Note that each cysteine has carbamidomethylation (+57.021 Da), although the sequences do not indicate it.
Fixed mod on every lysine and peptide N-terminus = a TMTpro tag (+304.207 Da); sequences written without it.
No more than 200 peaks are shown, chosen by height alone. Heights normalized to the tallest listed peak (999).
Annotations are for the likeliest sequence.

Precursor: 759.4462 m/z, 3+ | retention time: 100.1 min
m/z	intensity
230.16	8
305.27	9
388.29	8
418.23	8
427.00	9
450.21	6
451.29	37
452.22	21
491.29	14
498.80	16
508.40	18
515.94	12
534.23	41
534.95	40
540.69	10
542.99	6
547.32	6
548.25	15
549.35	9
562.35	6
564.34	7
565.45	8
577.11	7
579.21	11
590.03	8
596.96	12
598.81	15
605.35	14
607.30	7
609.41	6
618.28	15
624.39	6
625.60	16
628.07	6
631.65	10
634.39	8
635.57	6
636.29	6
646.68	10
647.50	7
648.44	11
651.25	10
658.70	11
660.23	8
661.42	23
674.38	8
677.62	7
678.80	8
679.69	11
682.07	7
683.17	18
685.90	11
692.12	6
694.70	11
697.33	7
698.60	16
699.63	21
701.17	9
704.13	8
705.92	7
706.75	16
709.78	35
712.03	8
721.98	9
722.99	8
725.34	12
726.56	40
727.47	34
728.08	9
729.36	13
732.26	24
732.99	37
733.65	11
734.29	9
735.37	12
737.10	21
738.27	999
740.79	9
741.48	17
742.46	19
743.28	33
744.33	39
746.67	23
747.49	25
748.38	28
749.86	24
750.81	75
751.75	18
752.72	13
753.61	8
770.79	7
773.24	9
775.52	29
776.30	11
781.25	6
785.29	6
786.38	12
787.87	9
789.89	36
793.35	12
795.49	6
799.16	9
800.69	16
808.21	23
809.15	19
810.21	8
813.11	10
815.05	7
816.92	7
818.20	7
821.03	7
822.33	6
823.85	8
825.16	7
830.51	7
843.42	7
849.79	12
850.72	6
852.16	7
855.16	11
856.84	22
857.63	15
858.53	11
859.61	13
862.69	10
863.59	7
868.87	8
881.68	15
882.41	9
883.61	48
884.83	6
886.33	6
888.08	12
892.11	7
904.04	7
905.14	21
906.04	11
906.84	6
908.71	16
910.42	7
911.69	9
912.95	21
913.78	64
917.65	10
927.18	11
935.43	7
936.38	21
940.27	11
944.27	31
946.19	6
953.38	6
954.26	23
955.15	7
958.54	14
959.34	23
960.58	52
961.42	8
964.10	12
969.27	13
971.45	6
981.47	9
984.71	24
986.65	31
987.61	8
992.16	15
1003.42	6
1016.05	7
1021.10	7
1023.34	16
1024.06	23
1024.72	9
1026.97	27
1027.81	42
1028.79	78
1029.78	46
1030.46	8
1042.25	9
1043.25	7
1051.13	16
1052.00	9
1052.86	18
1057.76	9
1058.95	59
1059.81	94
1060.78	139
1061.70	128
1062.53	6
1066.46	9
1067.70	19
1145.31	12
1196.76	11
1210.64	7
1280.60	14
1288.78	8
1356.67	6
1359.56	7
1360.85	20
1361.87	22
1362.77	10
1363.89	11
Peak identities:
y1 451.29
y2 883.61
y9++ 856.84
Peptide: M[+15.9949]ICQQVEAIKK
P(correct): 0.90
Monoisotopic mass: 2275.3214 Da
Precursor mass error: -2.0 ppm
Intensity explained: 2%
Observed mass: 2275.317 Da
Order not fixed by the main ion series: M1-I2, C3-I9

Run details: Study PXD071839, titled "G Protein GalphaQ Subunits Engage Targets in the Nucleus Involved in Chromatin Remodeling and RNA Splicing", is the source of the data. Source organism: Homo sapiens. Sample conditions: strain: HEK293A; material: cells; extract: streptavidin pulldown of biotinylated proteins; multiplexed conditions: Galphaq(Q209L)-TurboID, Galphaq(wild type)-TurboID, TurboID-CaaX control. Proteins were proteolysed with trypsin. Fragmentation: CID; instrument: Orbitrap Fusion. Fragment tolerance: 0.5 m/z.